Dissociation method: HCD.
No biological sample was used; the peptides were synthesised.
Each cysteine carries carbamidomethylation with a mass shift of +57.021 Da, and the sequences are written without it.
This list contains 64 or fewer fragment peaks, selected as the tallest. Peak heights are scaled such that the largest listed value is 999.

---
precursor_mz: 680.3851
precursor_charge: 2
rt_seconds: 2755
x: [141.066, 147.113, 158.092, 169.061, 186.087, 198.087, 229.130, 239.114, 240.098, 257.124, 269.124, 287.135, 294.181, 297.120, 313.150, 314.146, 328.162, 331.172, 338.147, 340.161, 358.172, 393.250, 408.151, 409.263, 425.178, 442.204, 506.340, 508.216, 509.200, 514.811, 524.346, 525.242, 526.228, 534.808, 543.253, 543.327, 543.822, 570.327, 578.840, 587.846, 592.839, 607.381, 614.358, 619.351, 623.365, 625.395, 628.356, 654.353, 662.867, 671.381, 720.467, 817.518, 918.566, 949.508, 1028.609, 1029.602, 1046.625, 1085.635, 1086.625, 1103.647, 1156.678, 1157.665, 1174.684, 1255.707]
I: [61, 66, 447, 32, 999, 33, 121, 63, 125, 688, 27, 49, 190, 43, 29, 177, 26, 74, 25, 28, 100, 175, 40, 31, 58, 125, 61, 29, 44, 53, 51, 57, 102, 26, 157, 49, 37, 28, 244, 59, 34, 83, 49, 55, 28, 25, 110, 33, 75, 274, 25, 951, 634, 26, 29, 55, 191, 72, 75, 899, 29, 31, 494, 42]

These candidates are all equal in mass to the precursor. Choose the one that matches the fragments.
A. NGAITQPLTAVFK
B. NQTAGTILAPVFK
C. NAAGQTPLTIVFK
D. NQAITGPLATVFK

C = NAAGQTPLTIVFK.

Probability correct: 0.99
Assigned peaks: b2 = 186.087, y7 = 817.518, y10 = 1103.647, b3 = 257.124, y8 = 918.566, y11 = 1174.684, a2 = 158.092, p-18^2+ = 671.381, y11-18^2+ = 578.840, y9 = 1046.625, y2 = 294.181, b4 = 314.146, y3 = 393.250, b6 = 543.253, b3-17 = 240.098, b5 = 442.204, a3 = 229.130, b6-17 = 526.228, internal-AGQT = 358.172, y5 = 607.381, y10-17 = 1086.625, y10-18 = 1085.635, y1 = 147.113, b3-18 = 239.114, y11^2+ = 587.846, b5-17 = 425.178, b6-18 = 525.242, y9-17 = 1029.602, y9-18^2+ = 514.811, internal-PLTIV = 524.346, y10-18^2+ = 543.327, y12-18^2+ = 614.358, internal-GQT = 287.135, b4-17 = 297.120, b2-17 = 169.061, y7^2+ = 409.263, y11-17 = 1157.665, y11-18 = 1156.678, y9-18 = 1028.609, y12^2+ = 623.365, internal-GQT-18 = 269.124, b10-18 = 949.508, internal-AAGQ = 328.162, y6 = 720.467